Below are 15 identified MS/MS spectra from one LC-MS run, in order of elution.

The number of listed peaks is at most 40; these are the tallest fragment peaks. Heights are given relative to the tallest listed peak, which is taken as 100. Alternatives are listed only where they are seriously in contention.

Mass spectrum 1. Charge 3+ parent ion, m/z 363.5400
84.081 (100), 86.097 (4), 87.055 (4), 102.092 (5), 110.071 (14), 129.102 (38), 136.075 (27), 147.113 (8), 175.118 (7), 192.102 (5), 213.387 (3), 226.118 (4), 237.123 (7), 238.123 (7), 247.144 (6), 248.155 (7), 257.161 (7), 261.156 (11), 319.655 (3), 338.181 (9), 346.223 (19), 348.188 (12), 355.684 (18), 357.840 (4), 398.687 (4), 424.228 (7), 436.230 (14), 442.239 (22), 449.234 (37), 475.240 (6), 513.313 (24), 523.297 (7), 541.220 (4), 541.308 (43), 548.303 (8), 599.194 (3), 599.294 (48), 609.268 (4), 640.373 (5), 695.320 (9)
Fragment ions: 147.11 y1 +K | 261.16 y2 +N | 348.19 y3 +S | 449.23 y4 +T | 548.30 y5 +V | 442.24 b4 | 541.31 b5 +V | 640.37 b6 +V | 129.10 y1-18 | 424.23 b4-18 | 523.30 b5-18 | 513.31 a5 | 84.08 imm K-17 | 87.06 imm N
Peptide: ERVGVVTSNK (confident)
Explained intensity: 57%
Backbone bonds with an ion: 6 of 9
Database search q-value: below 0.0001

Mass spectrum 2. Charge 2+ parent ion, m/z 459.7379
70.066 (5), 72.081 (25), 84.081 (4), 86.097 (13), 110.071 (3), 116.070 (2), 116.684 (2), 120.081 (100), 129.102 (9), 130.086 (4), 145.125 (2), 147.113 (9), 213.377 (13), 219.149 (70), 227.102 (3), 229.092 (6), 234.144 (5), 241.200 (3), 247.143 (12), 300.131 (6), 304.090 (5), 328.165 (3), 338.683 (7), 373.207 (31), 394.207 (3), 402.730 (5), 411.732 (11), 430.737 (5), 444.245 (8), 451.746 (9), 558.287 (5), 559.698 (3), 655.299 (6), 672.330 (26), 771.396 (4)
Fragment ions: 147.11 y1 +K | 373.21 y3 +PE | 444.25 y4 +A | 558.29 y5 +N | 672.33 y6 +N | 771.40 y7 +V | 247.14 b2 +FV | 129.10 y1-18 | 130.09 y1-17 | 655.30 y6-17 | 219.15 a2 | 227.10 internal PE | 229.09 internal NN | 300.13 internal NNA | 70.07 imm P | 72.08 imm V | 84.08 imm K-17 | 120.08 imm F
Peptide: FVNNAPEK (confident)
Explained intensity: 78%
Backbone bonds with an ion: 6 of 7
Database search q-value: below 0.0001

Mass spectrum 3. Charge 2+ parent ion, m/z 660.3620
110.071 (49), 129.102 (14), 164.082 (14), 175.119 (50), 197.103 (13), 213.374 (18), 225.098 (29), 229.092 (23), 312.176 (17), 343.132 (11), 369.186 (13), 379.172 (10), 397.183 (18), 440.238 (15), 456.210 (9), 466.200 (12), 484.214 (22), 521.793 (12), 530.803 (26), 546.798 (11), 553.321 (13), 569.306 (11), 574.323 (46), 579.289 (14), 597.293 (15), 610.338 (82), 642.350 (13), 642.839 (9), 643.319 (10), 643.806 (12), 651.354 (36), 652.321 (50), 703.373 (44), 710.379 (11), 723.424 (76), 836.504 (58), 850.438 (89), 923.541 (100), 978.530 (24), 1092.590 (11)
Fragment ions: 175.12 y1 +R | 312.18 y2 +H | 440.24 y3 +Q | 553.32 y4 +L | 610.34 y5 +G | 723.42 y6 +L | 836.50 y7 +L | 923.54 y8 +S | 530.80 y9^2+ +H | 574.32 y10^2+ +S | 397.18 b4 | 484.21 b5 +S | 597.29 b6 +L | 710.38 b7 +L | 521.79 y9-18^2+ | 379.17 b4-18 | 466.20 b5-18 | 579.29 b6-18 | 369.19 a4 | 569.31 a6 | 651.35 precursor-18^2+ | 197.10 internal SH-28 | 225.10 internal SH | 110.07 imm H
Peptide: ATSHSLLGLQHR (confident)
Explained intensity: 67%
Backbone bonds with an ion: 10 of 11
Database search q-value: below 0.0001

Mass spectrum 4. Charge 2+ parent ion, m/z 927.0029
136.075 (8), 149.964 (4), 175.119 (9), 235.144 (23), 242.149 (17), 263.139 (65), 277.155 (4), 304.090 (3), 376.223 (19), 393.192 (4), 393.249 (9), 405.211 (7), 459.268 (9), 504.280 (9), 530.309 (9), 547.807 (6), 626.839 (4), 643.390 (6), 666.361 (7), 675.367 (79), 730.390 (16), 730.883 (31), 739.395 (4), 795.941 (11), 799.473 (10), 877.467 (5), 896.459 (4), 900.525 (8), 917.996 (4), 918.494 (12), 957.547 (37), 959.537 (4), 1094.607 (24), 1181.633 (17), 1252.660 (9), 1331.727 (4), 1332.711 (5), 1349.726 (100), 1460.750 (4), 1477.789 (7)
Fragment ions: 175.12 y1 +R | 459.27 y5 | 530.31 y6 +A | 643.39 y7 +I | 799.47 y9 +GV | 900.53 y10 +T | 957.55 y11 +G | 1094.61 y12 +H | 547.81 y12^2+ | 1181.63 y13 +S | 1252.66 y14 +A | 626.84 y14^2+ | 1349.73 y15 +P | 675.37 y15^2+ | 1477.79 y16 +Q | 739.40 y16^2+ | 795.94 y17^2+ +I | 877.47 y18^2+ +Y | 263.14 b2 +VY | 376.22 b3 +I | 504.28 b4 +Q | 896.46 b8 | 1331.73 y15-18 | 1332.71 y15-17 | 666.36 y15-18^2+ | 1460.75 y16-17 | 730.39 y16-18^2+ | 730.88 y16-17^2+ | 235.14 a2 | 918.00 precursor-18^2+ | 918.49 precursor-17^2+ | 242.15 internal IQ | 277.16 internal YI | 405.21 internal YIQ | 136.08 imm Y
Peptide: VYIQPASHGTGVIAGGAVR (confident)
Explained intensity: 96%
Backbone bonds with an ion: 14 of 18
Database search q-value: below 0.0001

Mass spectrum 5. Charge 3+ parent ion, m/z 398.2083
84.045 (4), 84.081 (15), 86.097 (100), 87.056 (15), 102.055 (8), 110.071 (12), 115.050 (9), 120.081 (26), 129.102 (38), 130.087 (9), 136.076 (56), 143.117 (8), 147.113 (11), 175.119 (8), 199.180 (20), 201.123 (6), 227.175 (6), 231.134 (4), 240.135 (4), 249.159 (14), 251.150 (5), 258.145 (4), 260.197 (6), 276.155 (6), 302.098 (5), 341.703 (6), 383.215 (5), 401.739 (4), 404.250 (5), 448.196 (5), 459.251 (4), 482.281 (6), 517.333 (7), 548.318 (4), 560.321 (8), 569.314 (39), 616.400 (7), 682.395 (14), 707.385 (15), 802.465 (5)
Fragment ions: 147.11 y1 +K | 260.20 y2 +L | 560.32 y4 +YH | 707.39 y5 +F | 115.05 b2 +GG | 129.10 y1-18 | 130.09 y1-17 | 87.06 a2 | 240.14 internal SGI-18 | 251.15 internal HL | 258.15 internal SGI | 448.20 internal FYH | 84.08 imm K-17 | 86.10 imm L/I | 110.07 imm H | 120.08 imm F | 136.08 imm Y
Peptide: GGNSGIFYHLK (confident)
Explained intensity: 63%
Backbone bonds with an ion: 5 of 10
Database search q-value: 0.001

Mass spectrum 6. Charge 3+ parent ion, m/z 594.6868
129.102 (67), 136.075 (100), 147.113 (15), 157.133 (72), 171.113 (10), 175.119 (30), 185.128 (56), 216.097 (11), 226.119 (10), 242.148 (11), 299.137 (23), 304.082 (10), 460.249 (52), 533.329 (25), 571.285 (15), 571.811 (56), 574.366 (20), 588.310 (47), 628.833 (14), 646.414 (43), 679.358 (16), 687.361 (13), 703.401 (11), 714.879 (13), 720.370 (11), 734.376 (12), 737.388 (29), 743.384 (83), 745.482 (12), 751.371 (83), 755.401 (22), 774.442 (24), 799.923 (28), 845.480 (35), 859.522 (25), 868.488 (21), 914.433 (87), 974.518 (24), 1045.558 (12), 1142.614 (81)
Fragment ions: 147.11 y1 +K | 533.33 y5 | 646.41 y6 +L | 745.48 y7 +V | 859.52 y8 +N | 129.10 y1-18
Peptide: AKKPQELQNVLTTALK (probable)
Explained intensity: 14%
Backbone bonds with an ion: 5 of 15
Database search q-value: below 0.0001
Likely also present: NTKGPVASIYYQGLDR [z=3] - 175.12 y1 | 216.10 b2 | 460.25 y4 | 588.31 y5 | 751.37 y6 | 755.40 b8 | 868.49 b9 | 914.43 y7

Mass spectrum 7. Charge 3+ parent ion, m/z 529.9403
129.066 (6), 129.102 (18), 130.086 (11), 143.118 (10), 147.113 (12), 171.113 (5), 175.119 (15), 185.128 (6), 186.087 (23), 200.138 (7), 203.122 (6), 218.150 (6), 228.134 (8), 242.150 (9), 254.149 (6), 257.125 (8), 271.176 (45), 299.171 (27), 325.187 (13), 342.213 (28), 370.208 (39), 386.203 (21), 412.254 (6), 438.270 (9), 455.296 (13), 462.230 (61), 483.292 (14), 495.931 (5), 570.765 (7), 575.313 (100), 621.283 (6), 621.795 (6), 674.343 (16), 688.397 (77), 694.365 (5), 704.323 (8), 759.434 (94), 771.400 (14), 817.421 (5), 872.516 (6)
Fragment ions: 147.11 y1 +K | 674.34 y7 | 771.40 y8 +P | 386.20 y8^2+ | 704.32 b6 | 817.42 b7 +L | 129.10 y1-18 | 130.09 y1-17
Peptide: LTDKMDLPGGDQLGK (probable)
Explained intensity: 14%
Backbone bonds with an ion: 4 of 14
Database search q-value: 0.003

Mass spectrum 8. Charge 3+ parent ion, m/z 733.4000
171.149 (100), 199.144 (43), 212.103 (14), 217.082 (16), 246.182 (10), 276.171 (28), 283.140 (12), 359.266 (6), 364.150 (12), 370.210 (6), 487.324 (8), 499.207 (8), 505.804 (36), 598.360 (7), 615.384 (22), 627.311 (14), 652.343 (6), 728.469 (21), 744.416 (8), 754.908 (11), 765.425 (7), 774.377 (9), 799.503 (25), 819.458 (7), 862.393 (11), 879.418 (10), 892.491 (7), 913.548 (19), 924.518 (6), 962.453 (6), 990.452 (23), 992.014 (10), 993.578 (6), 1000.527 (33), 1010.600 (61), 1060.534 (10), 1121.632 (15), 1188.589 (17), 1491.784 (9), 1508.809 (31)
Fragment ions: 246.18 y2 +VK | 359.27 y3 +L | 487.32 y4 +Q | 615.38 y5 +Q | 728.47 y6 +I | 799.50 y7 +A | 913.55 y8 +N | 1010.60 y9 +P | 505.80 y9^2+ | 1508.81 y14 | 754.91 y14^2+ | 892.49 y16^2+ +FK | 1000.53 y18^2+ +SE | 199.14 b2 +VV | 1060.53 b10 | 1188.59 b11 +Q | 598.36 y5-17 | 993.58 y9-17 | 1121.63 y10-17 | 1491.78 y14-17 | 992.01 y18-17^2+ | 171.15 a2 | 212.10 internal PN | 217.08 internal SE | 276.17 internal FK | 283.14 internal PNA | 364.15 internal SEF | 370.21 internal IQQ | 652.34 internal PNAIQQ
Peptide: VVSEFKPTGDQPNAIQQLVK (confident)
Explained intensity: 85%
Backbone bonds with an ion: 12 of 19
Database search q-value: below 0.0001

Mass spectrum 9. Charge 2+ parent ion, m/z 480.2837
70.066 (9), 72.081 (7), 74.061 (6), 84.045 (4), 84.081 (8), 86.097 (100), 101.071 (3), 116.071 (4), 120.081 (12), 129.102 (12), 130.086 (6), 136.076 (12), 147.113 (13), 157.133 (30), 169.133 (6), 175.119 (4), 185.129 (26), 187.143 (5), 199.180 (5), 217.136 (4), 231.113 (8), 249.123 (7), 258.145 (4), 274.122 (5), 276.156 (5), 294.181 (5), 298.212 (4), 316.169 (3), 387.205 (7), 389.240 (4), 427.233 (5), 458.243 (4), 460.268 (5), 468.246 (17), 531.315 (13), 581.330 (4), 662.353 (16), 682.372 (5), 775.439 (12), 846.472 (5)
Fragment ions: 147.11 y1 +K | 276.16 y2 +E | 389.24 y3 +I | 531.32 y5 +AA | 662.35 y6 +M | 775.44 y7 +L | 846.47 y8 +A | 185.13 b2 +LA | 298.21 b3 +L | 129.10 y1-18 | 130.09 y1-17 | 258.15 y2-18 | 157.13 a2 | 274.12 internal MAA | 316.17 internal ALM | 387.21 internal ALMA | 84.05 imm E-18 | 84.08 imm K-17 | 86.10 imm L/I
Peptide: LALMAAIEK (confident)
Explained intensity: 67%
Backbone bonds with an ion: 7 of 8
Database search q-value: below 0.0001

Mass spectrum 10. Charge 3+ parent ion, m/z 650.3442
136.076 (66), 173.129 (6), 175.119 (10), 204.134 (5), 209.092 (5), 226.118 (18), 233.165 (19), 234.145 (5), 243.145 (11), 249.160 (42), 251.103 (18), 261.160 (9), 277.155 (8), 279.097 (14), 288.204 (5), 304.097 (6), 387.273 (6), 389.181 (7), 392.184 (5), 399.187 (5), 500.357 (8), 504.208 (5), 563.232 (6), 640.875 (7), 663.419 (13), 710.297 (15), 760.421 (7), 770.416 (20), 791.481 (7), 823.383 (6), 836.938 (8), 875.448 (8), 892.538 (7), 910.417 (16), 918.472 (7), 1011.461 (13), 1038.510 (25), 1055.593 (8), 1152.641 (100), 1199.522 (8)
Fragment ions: 175.12 y1 +R | 288.20 y2 +L | 387.27 y3 +V | 500.36 y4 +L | 663.42 y5 +Y | 791.48 y6 +Q | 892.54 y7 +T | 1055.59 y8 +Y | 1152.64 y9 +P | 640.88 y10^2+ +K | 836.94 y13^2+ +DYN | 918.47 y14^2+ +Y | 277.16 b2 +IY | 392.18 b3 +D | 770.42 y12-18^2+ | 249.16 a2 | 243.15 internal NK | 251.10 internal YD-28 | 279.10 internal YD | 136.08 imm Y
Peptide: IYDYNKPYTQYLVLR (confident)
Explained intensity: 65%
Backbone bonds with an ion: 13 of 14
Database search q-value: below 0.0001

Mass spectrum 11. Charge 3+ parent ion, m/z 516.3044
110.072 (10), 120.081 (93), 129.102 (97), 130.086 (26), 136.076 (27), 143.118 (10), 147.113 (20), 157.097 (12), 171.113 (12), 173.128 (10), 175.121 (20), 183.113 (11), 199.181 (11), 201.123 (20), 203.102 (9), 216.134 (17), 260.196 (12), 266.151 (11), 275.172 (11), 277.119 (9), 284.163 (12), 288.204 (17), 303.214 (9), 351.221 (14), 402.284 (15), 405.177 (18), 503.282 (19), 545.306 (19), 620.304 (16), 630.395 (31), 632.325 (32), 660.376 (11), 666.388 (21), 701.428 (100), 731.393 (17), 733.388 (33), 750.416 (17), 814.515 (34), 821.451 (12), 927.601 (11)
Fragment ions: 175.12 y1 +R | 303.21 y2 +K | 402.28 y3 +V | 630.40 y5 +DL | 701.43 y6 +A | 351.22 y6^2+ | 814.52 y7 +I | 927.60 y8 +L | 666.39 y11^2+ +FEQ | 216.13 b2 +SK | 620.30 b5 +FEQ | 733.39 b6 +L | 277.12 internal FE | 405.18 internal FEQ | 120.08 imm F
Peptide: SKFEQLIADLVKR (confident)
Explained intensity: 49%
Backbone bonds with an ion: 8 of 12
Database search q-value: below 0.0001

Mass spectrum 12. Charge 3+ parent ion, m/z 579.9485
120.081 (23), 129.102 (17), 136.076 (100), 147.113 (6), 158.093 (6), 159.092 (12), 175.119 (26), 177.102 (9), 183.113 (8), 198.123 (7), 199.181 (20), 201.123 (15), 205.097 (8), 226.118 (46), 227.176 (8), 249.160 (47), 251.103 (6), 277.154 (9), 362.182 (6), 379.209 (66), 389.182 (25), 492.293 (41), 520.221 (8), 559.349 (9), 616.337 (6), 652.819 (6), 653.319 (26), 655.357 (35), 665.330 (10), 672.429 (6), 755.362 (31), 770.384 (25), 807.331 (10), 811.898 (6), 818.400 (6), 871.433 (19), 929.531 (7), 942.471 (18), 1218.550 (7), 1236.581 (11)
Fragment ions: 175.12 y1 +R | 379.21 y3 +GF | 492.29 y4 +I | 655.36 y5 +Y | 770.38 y6 +D | 871.43 y7 +T | 942.47 y8 +A | 1236.58 y10 +YM | 277.15 b2 +YL | 665.33 b5 +PQY | 158.09 y1-17 | 362.18 y3-17 | 249.16 a2 | 177.10 internal GF-28 | 198.12 internal PQ-28 | 205.10 internal GF | 226.12 internal PQ | 389.18 internal PQY | 520.22 internal PQYM | 120.08 imm F | 136.08 imm Y
Peptide: YLPQYMATDYIGFR (confident)
Explained intensity: 72%
Backbone bonds with an ion: 10 of 13
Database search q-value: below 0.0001

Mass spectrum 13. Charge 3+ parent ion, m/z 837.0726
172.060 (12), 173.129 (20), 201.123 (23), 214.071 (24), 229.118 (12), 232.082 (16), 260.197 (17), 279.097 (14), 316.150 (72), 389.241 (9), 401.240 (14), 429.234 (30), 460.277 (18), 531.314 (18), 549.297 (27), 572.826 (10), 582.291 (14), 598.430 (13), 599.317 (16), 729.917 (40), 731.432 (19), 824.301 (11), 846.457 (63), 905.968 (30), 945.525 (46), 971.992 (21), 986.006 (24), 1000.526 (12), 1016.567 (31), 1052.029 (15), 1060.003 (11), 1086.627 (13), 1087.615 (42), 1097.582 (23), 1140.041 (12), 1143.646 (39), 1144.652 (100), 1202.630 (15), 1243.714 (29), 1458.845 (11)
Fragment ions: 260.20 y2 +IK | 389.24 y3 +E | 460.28 y4 +A | 531.31 y5 +A | 731.43 y7 +SL | 846.46 y8 +D | 945.53 y9 +V | 1016.57 y10 +A | 1087.62 y11 +A | 1202.63 y12 +D | 599.32 b6 | 582.29 b6-17
Peptide: LNGTNVGGNTSEYDAAVDSLAAEIK (probable)
Explained intensity: 31%
Backbone bonds with an ion: 11 of 24
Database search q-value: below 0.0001
Likely also present: SIDLVGPDEFPLLKK [z=2] - 201.12 b2 | 316.15 b3 | 429.23 b4 | 598.43 y5 | 1086.63 y9 | 1143.65 y10

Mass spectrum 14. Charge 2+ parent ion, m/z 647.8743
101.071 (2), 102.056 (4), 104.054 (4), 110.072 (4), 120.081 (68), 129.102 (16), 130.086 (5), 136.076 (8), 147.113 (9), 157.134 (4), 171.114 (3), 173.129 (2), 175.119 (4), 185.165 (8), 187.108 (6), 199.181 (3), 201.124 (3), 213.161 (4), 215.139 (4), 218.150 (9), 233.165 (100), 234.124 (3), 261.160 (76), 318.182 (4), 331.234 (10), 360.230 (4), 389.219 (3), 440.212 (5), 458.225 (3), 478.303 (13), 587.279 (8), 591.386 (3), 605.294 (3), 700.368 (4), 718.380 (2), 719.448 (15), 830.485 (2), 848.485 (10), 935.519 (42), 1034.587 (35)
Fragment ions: 147.11 y1 +K | 218.15 y2 +A | 331.23 y3 +L | 478.30 y4 +F | 591.39 y5 +L | 719.45 y7 +AG | 848.49 y8 +E | 935.52 y9 +S | 1034.59 y10 +V | 261.16 b2 +FL | 360.23 b3 +V | 129.10 y1-18 | 130.09 y1-17 | 201.12 y2-17 | 830.49 y8-18 | 233.17 a2 | 171.11 internal GL | 185.17 internal LV-28 | 187.11 internal VS | 213.16 internal LV | 318.18 internal GLF | 389.22 internal AGLF | 102.06 imm E | 120.08 imm F
Peptide: FLVSEAGLFLAK (confident)
Explained intensity: 88%
Backbone bonds with an ion: 9 of 11
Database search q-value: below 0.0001

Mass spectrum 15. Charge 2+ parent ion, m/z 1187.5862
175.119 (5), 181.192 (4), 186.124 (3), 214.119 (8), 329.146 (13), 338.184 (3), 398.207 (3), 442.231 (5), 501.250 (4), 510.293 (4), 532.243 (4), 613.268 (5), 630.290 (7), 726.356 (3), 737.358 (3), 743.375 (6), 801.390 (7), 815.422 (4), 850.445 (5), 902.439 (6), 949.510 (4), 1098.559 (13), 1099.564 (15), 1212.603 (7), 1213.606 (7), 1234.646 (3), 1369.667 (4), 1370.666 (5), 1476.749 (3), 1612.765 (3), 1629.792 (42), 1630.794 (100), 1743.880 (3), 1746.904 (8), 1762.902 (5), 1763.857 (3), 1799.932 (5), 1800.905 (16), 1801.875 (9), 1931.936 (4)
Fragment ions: 175.12 y1 +R | 737.36 y6 | 850.45 y7 +L | 949.51 y8 +V | 1234.65 y11 +DGI | 1476.75 y13 +NQ
Peptide: FYMGISAQNQDGIVLAQEFSR (probable)
Explained intensity: 6%
Backbone bonds with an ion: 6 of 20
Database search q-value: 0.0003

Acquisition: Species sampled: Maribacter sp. MAR_2009_72. Conditions of this sample: strain: MAR_2009_72 (DSM 29384); material: cells; medium: HaHa_100V with 0.3 g/L casamino acids; treatment: galactose; dose: 2 g/L; time: harvest at OD600 0.25. Proteolytic enzyme: trypsin. Spectra were recorded on Q Exactive HF using HCD fragmentation.